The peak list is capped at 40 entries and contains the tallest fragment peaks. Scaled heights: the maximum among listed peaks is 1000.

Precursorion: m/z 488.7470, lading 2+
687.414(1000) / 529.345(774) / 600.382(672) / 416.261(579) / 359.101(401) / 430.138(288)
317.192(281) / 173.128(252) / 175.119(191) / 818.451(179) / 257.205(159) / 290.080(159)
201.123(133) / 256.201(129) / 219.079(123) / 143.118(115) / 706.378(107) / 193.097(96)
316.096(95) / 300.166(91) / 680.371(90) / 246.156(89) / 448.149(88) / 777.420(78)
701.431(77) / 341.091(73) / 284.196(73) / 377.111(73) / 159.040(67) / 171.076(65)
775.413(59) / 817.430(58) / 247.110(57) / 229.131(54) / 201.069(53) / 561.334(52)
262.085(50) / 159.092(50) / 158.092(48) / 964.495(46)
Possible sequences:
  [Carbamyl]-DMSALVAAR | 99%
Chemical formula: C39H69N13O14S
Monoisotopic mass: 975.4808 Da
Mass error: -1.3 ppm
From protein: DNA (cytosine-5)-methyltransferase 1 (DNMT1, P26358)
Location: 1416-1424
Organism: Homo sapiens
Observed mass: 975.479 Da
Order not shown by the fragments: none
Fragment ions: [(158.092, "y1-NH3"), (159.040, "b1"), (175.119, "y1"), (201.069, "MS-H2O internal"), (219.079, "MS internal"), (229.131, "y2-NH3"), (246.156, "y2"), (262.085, "a2"), (284.196, "ALV internal"), (290.080, "b2"), (300.166, "y3-NH3"), (317.192, "y3"), (359.101, "b3-H2O"), (377.111, "b3"), (416.261, "y4"), (430.138, "b4-H2O"), (448.149, "b4"), (529.345, "y5"), (600.382, "y6"), (687.414, "y7"), (818.451, "y8")]

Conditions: Sample: Homo sapiens. Conditions of this sample: strain: NB4; material: cells; medium: RPMI-1640; method: label-free nanoLC-MS/MS, Q Exactive, Top10 HCD. The peptides result from digestion with trypsin. Tandem mass spectra were obtained by HCD.